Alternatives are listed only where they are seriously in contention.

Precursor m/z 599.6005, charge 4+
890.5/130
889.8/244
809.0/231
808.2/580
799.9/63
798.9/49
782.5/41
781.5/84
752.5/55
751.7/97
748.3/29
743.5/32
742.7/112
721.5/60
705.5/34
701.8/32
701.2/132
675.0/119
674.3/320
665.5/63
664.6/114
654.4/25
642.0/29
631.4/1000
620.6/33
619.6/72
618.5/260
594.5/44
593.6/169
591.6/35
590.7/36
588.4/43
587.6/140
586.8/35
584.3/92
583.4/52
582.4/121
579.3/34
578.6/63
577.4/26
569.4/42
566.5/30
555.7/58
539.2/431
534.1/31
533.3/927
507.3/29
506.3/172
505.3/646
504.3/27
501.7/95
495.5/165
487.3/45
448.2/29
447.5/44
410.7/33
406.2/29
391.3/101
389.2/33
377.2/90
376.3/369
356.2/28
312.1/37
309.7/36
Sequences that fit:
- K(tmt)HSQFIGYPITLYLEK(tmt)	tentative, 40%
- K(tmt)HSQFLGYPITLYLEK(tmt)	tentative, 40%
- (tmt)-KHSQFIGYPITLYLEK(tmt)	doubtful, 10%
Measured neutral mass: 2394.373 Da
Fragment assignments for the first candidate:
ion	m/z
b14+++	631.4
y2	505.3
b12++	808.2
b12+++	539.2
y1	376.3
b15+++	674.3
y3	618.5
b13++	889.8
y2 isotope	506.3
b13+++	593.6
b10++	701.2
b3	582.4
y4++	391.3
b11++	751.7
y1 isotope	377.2
y4	781.5
y3 isotope	619.6
b3 isotope	583.4
y2-H2O	487.3
y4 isotope	782.5

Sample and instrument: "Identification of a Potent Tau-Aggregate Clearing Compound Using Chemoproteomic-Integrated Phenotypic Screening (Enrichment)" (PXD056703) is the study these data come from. This one is from Homo sapiens. Protease: trypsin. The mass spectrometer used was Orbitrap Fusion Lumos, with CID as the fragmentation method. MS2 resolution: low (0.5 m/z tolerance).